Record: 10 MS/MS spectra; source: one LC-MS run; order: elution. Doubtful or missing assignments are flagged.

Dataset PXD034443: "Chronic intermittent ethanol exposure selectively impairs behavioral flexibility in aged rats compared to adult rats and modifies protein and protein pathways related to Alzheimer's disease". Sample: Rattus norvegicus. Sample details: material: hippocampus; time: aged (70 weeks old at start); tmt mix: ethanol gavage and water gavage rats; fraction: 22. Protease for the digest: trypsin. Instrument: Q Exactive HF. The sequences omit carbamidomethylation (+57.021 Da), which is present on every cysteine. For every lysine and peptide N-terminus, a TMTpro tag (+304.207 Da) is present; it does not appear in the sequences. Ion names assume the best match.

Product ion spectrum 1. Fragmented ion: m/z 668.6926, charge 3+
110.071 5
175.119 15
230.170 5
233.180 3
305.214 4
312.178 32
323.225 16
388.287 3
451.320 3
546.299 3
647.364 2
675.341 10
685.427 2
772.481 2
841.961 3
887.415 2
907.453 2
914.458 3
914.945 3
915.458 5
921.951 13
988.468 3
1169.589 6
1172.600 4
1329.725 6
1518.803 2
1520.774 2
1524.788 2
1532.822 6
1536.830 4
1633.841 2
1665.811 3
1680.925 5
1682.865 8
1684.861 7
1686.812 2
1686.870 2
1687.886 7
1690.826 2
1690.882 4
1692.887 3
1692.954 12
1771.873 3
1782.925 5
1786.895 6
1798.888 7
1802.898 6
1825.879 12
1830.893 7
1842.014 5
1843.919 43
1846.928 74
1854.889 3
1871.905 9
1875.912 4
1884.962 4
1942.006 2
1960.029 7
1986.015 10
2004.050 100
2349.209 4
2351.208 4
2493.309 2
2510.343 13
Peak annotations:
y1 +R	175.119
y5	546.299
y6 +E	675.341
y8 +PD	887.415
y9 +T	988.468
b6	1329.725
b10-NH3	1684.861
parent	2004.050
whole tag	305.214
Sequence: KQETPDEVGSQR with a sodium ion in place of a proton (+21.982 Da) (unlocalised)
How sure: about even

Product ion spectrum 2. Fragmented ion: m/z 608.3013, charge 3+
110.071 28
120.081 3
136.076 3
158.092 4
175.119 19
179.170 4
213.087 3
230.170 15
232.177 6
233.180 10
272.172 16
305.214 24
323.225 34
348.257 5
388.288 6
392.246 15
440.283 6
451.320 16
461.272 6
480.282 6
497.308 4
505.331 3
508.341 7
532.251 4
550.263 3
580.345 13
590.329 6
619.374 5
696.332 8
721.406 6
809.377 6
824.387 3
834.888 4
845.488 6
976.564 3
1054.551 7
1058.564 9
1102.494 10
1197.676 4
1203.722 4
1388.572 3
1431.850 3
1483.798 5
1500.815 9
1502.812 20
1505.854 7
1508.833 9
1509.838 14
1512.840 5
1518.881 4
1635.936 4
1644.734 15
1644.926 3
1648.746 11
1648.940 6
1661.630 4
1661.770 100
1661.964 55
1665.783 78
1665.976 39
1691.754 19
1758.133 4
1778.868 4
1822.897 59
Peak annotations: none
Sequence: none found

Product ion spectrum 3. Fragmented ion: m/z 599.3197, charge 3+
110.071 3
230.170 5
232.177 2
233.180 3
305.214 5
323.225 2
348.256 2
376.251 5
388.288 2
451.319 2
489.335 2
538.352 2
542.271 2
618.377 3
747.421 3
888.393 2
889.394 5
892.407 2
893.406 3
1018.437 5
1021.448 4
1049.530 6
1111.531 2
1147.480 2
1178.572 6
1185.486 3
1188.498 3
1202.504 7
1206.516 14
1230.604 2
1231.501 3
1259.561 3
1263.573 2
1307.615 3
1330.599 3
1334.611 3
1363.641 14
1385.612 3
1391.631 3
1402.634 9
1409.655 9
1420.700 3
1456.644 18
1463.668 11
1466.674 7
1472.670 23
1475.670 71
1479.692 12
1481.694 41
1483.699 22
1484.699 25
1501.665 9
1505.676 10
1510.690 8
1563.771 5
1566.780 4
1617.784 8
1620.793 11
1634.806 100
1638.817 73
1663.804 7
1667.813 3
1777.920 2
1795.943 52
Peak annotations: none
Sequence: not identified

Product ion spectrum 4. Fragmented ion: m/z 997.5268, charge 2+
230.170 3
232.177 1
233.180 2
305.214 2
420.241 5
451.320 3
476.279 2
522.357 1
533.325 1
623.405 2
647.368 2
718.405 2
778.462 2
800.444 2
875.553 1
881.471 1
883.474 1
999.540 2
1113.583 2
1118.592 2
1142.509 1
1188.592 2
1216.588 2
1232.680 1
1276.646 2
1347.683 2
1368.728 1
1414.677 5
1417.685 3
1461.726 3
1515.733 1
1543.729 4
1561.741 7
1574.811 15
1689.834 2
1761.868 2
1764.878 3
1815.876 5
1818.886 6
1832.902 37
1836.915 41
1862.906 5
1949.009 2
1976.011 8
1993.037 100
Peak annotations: none
Sequence: no reliable match

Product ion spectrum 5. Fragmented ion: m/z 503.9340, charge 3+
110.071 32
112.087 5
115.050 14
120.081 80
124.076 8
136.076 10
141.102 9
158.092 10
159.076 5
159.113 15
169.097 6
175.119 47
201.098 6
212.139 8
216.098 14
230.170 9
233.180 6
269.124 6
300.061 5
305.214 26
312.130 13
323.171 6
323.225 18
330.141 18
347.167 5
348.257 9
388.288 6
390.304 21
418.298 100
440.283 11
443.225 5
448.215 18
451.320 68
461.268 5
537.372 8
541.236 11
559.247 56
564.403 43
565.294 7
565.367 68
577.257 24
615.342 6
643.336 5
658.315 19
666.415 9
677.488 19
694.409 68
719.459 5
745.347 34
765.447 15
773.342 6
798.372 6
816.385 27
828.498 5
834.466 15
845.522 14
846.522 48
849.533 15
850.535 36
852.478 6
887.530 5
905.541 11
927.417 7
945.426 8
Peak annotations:
y1 +R	175.119
y3 +GD	347.167
y4 +T	448.215
y5 +E[-18.0106]	559.247
y6 +V	658.315
y7 +S	745.347
y8 +A	816.385
y9 +E	945.426
b1 +L	418.298
b2 +F	565.367
b3 +E	694.409
b4 +A	765.447
b5 +S	852.478
y1-NH3	158.092
y3-NH3	330.141
y4-NH3++	216.098
y5-H2O	541.236
y8-H2O	798.372
y9-H2O	927.417
b5-H2O	834.466
a1	390.304
a2	537.372
a3	666.415
internal AS	159.076
immonium R-NH3	112.087
immonium F	120.081
whole tag	305.214
Sequence: LFEASVE[-18.0106]TGDR
How sure: highly likely

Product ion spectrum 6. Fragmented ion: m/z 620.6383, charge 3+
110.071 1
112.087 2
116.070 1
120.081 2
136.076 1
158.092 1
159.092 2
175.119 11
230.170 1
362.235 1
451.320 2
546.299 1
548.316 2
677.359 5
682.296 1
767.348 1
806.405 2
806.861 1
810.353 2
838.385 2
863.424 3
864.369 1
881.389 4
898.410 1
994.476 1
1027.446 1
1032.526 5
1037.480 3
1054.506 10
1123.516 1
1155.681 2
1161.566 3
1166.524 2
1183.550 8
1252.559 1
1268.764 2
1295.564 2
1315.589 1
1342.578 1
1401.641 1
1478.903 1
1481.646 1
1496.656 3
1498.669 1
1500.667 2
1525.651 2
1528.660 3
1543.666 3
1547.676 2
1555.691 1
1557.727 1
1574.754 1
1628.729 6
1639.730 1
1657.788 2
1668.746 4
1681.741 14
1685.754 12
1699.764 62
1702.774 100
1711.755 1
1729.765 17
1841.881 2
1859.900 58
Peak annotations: none
Sequence: not identified

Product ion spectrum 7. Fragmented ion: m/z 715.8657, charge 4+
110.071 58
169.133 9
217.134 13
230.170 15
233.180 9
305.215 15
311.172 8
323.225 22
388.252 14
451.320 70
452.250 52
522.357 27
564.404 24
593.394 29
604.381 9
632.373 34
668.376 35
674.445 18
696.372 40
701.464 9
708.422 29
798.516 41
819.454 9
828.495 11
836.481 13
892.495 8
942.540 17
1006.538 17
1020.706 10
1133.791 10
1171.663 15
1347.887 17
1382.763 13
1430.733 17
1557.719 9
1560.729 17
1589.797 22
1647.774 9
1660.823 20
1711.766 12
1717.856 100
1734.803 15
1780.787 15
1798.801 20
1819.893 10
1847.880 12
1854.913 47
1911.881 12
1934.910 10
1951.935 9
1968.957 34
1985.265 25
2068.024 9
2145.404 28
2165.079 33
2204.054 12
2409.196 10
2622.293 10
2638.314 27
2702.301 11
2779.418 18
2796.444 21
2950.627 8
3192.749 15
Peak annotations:
y1 +K	451.320
y2 +A	522.357
y3 +A	593.394
y4 +D	708.422
y5 +Q	836.481
y12	1589.797
y13 +A	1660.823
y14 +G	1717.856
y15 +H	1854.913
y16 +N	1968.957
y17 +V	2068.024
y18 +P	2165.079
y20 +PF	2409.196
b1 +M[+15.9949]	452.250
b3 +PF	696.372
b5 +PV	892.495
b6 +N	1006.538
b13	1711.766
b14 +S	1798.801
b15 +L	1911.881
y5-NH3	819.454
y16-NH3	1951.935
b3-CH4SO	632.373
b5-CH4SO	828.495
b6-CH4SO	942.540
b13-CH4SO	1647.774
b14-CH4SO	1734.803
b14-H2O	1780.787
b15-CH4SO	1847.880
b18-CH4SO	2204.054
a3	668.376
parent++	1430.733
internal PVN	311.172
immonium H	110.071
whole tag	305.215
Sequence: M[+15.9949]PFPVNHGASSEDSLLQDAAK, carrying a sodium ion in place of a proton (+21.982 Da) at an undetermined site
How sure: highly likely

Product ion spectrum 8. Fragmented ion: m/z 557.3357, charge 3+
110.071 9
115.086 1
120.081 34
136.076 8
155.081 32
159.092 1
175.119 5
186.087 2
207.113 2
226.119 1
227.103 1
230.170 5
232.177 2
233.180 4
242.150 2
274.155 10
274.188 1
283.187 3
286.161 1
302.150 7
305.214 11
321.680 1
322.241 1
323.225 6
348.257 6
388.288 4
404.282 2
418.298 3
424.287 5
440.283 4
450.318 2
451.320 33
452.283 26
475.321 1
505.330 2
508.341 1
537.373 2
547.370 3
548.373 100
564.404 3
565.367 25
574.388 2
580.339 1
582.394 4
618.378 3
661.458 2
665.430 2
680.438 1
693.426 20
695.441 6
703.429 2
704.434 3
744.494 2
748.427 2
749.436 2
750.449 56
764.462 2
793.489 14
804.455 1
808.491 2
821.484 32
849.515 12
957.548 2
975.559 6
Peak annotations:
y1 +K	451.320
y2 +P	548.373
y3 +F	695.441
y5 +PG	849.515
b1 +F	452.283
b2 +L	565.367
b3 +Q	693.426
b4 +G	750.449
b5 +A	821.484
b7 +PG	975.559
b5-NH3	804.455
b7-H2O	957.548
a1	424.287
a2	537.373
a3	665.430
a5	793.489
internal PG	155.081
internal QG	186.087
internal GAP	226.119
internal LQ	242.150
internal PGF	302.150
immonium F	120.081
whole tag	305.214
Sequence: FLQGAPGFPK
How sure: almost certain

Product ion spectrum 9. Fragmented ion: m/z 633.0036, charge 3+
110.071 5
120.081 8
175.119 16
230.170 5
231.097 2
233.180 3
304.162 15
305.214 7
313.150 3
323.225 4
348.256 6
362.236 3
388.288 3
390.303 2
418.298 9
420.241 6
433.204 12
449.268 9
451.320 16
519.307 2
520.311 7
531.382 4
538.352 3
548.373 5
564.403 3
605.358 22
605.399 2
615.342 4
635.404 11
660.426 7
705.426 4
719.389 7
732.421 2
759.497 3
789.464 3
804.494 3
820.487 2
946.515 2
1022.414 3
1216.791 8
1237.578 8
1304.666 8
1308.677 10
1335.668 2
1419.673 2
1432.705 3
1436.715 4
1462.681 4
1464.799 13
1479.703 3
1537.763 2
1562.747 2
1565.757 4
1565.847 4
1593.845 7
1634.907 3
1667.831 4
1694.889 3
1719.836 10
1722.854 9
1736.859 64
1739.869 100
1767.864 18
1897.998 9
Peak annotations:
y1 +R	175.119
y2 +E	304.162
y3 +E	433.204
y10	1237.578
y12 +LE	1479.703
b1 +I	418.298
b2 +L	531.382
b3 +E	660.426
b4 +V	759.497
b10	1464.799
b11 +E	1593.845
y8-NH3	1022.414
y12-NH3	1462.681
a1	390.303
a11	1565.847
whole tag	305.214
Sequence: ILEVVNQVQDEER and a sodium ion in place of a proton (+21.982 Da), position not fixed by the fragments
How sure: highly likely

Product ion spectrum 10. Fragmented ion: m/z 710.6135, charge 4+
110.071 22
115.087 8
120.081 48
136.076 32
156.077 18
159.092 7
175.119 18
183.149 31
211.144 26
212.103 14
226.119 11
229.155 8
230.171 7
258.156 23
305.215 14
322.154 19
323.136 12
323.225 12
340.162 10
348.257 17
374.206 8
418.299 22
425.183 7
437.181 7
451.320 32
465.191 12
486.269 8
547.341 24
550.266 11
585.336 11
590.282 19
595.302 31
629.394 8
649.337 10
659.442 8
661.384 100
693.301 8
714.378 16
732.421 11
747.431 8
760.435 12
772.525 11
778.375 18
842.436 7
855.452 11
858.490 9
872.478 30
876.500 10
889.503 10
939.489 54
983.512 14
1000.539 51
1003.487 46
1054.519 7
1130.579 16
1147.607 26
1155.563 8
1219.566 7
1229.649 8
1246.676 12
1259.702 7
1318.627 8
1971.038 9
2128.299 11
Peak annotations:
y1 +R	175.119
y2 +M[+15.9949]	322.154
y3 +D	437.181
y4 +L	550.266
y5 +V	649.337
y6 +E	778.375
y8 +PQ	1003.487
y10 +TD	1219.566
b1 +I	418.299
b2 +E	547.341
b3 +N	661.384
b5 +PN	872.478
b6 +Q	1000.539
b7 +F	1147.607
b8 +V	1246.676
y2-CH4SO	258.156
y4-CH4SO	486.269
y5-CH4SO	585.336
y6-CH4SO	714.378
y7-CH4SO	842.436
y8-CH4SO	939.489
y9-CH4SO	1054.519
y10-CH4SO	1155.563
y11-CH4SO	1318.627
b5-NH3	855.452
b6-NH3	983.512
b7-NH3	1130.579
b8-NH3	1229.649
internal PL-CO	183.149
internal PL	211.144
internal NP	212.103
internal PQ	226.119
internal PNQ	340.162
internal PLY	374.206
internal PLYTD	590.282
immonium F	120.081
immonium Y	136.076
whole tag	305.215
Sequence: IENPNQFVPLYTDPQEVLDM[+15.9949]R at M+1
How sure: almost certain